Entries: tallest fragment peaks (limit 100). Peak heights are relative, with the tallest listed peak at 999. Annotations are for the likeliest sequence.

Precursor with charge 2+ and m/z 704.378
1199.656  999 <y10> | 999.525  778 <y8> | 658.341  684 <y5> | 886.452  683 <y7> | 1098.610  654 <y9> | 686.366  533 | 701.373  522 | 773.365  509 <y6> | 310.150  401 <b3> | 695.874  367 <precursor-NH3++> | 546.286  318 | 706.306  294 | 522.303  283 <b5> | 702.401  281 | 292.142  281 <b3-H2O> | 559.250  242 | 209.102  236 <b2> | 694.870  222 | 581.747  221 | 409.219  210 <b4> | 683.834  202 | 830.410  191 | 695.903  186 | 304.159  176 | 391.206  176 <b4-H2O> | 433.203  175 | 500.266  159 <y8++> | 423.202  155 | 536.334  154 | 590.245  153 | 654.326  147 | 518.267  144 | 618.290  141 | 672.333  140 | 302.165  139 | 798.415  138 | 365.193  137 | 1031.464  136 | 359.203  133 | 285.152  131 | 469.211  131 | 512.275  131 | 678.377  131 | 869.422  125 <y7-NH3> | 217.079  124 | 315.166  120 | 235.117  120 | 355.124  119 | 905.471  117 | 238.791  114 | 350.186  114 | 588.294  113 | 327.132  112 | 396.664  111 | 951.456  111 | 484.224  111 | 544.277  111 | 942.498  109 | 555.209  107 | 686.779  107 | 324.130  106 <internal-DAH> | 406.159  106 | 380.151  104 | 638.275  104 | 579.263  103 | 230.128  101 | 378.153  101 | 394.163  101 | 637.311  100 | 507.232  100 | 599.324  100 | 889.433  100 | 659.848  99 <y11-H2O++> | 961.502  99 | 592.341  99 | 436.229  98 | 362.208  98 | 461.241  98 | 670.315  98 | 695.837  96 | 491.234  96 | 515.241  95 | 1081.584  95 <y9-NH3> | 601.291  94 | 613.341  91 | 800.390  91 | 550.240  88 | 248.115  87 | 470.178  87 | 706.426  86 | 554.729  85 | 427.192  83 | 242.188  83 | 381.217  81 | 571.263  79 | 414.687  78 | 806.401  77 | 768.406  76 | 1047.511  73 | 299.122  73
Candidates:
* AHTVLLDAHFQR: 0.99
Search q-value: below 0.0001 | Order not fixed by the main ion series: A1-H2, A8-R12

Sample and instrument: The sample material stems from Arabidopsis thaliana. Sample conditions: extract: IgG bead affinity purification, in-gel tryptic digest. Digestion of the proteins employed trypsin. The mass spectrometer was maXis.